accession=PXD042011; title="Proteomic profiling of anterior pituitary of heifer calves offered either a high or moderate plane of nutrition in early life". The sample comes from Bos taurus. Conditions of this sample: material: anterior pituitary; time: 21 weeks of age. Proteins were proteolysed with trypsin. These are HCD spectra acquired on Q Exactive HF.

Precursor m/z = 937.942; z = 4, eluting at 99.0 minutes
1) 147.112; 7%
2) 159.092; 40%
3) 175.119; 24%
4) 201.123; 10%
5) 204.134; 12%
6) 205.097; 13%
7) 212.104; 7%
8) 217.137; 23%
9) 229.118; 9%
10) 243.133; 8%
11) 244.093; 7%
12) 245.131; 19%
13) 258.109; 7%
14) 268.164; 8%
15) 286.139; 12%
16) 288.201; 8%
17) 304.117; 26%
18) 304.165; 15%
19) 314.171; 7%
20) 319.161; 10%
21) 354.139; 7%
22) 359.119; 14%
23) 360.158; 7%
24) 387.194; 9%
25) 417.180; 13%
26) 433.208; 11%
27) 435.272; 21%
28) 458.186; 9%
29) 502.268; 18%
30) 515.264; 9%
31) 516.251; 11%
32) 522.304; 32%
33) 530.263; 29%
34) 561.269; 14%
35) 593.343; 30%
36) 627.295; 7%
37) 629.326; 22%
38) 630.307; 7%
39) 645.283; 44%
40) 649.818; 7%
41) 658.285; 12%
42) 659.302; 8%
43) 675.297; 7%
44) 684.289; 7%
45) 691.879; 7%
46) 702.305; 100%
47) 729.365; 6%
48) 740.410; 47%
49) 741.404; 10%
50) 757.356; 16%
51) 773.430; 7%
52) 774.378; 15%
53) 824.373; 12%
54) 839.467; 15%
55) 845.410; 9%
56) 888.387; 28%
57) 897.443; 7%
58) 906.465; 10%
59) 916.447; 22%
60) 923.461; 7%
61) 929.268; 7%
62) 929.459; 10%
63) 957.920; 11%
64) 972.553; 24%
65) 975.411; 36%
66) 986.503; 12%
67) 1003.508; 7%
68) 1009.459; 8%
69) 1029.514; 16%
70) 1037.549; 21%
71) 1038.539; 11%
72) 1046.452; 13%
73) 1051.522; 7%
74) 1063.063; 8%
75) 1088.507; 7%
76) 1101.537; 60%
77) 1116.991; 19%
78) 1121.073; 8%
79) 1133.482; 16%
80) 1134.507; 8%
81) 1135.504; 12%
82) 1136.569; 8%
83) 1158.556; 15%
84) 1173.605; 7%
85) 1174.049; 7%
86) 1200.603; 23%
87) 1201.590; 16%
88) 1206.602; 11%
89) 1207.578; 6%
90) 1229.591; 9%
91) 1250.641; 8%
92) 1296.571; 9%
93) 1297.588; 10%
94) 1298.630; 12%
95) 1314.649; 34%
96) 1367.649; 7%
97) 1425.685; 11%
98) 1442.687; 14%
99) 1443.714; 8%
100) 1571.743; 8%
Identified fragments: 147.112 is y1 +K, 204.134 is y2 +G, 319.161 is y3 +D, 645.283 is y6 +PND, 702.305 is y7 +G, 888.387 is y8 +W, 975.411 is y9 +S, 1046.452 is y10 +A, 1133.482 is y11 +S, 1296.571 is y12 +Y, 957.920 is y18++, 1088.507 is y20++ +FN, 1116.991 is y21++ +G, 245.131 is b2 +ML, 360.158 is b3 +D, 417.180 is b4 +G, 530.263 is b5 +I, 629.326 is b6 +V, 845.410 is b8 +TD, 916.447 is b9 +A, 1029.514 is b10 +I, 1158.556 is b11 +E, 1229.591 is b12 +A, 684.289 is y7-H2O, 1298.630 is b13-H2O, 217.137 is a2, 502.268 is a5, 286.139 is LDG internal, 314.171 is AIE internal, 159.092 is W immonium
Likeliest peptide: MLDGIVTDAIEASSIGFNPGHVDIYSASWGPNDDGK
Reliability: 0.99
Lower-ranked matches: none
PTMs: none; Formula: C164H246N42O57S; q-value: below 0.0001; Source protein: Neuroendocrine convertase 1 (PCSK1, A0AAA9STT1); Species: Bos taurus; Precursor neutral mass: 3747.739 Da
Likely interfering peptide: FGVEQNVDM(ox)VFASFIR [z=2] - 175.119 is y1, 205.097 is b2, 288.201 is y2, 304.165 is b3, 433.208 is b4, 435.272 is y3, 522.304 is y4, 561.269 is b5, 593.343 is y5, 740.410 is y6, 774.378 is b7, 1101.537 is y9, 1135.504 is b10, 1200.603 is y10, 1314.649 is y11, 1571.743 is y13